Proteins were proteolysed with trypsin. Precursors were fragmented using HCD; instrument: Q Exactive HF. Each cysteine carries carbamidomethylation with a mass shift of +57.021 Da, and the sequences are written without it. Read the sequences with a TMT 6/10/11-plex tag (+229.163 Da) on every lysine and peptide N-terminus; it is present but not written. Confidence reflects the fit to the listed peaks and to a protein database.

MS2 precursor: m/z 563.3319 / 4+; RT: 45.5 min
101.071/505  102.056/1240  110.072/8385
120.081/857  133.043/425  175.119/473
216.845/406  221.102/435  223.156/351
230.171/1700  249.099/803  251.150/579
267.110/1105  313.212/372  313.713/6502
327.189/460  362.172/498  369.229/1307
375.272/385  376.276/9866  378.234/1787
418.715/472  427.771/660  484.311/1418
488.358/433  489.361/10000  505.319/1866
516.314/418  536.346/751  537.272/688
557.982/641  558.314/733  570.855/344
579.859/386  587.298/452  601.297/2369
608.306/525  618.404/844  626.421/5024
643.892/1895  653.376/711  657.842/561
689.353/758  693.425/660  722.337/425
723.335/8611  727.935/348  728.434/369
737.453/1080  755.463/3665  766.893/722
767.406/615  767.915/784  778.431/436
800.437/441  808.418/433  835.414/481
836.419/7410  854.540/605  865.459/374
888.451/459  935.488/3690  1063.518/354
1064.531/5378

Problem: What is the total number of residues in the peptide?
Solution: 13 residues long.

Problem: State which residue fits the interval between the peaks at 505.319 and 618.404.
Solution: With a residue mass of 113.084, leucine or isoleucine (L/I) matches the gap of 113.085.

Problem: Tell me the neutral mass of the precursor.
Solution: A neutral mass of 2249.298 Da follows from (m/z − 1.00728) × 4.

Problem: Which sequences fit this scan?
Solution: LKELESQVSCLEK (confidence 99%)

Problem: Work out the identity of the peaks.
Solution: 101.07: immonium Q; 102.06: immonium E; 133.04: immonium C(cam); 230.17: cleaved tag; 376.28: y1; 505.32: y2; 536.35: b5 2+; 570.86: b6-H2O 2+; 579.86: b6 2+; 618.40: y3; 643.89: b7 2+; 693.43: b8 2+; 727.94: b9-H2O 2+; 728.43: b9-NH3 2+; 766.89: y11-H2O 2+; 778.43: y4; 865.46: y5
Probable co-eluting peptide: FCADLVEHLK, charge 3, m/z 563.99; its peaks: 489.36: y2; 537.27: b2; 608.31: b3; 626.42: y3; 723.34: b4; 755.46: y4; 836.42: b5; 935.49: b6; 1064.53: b7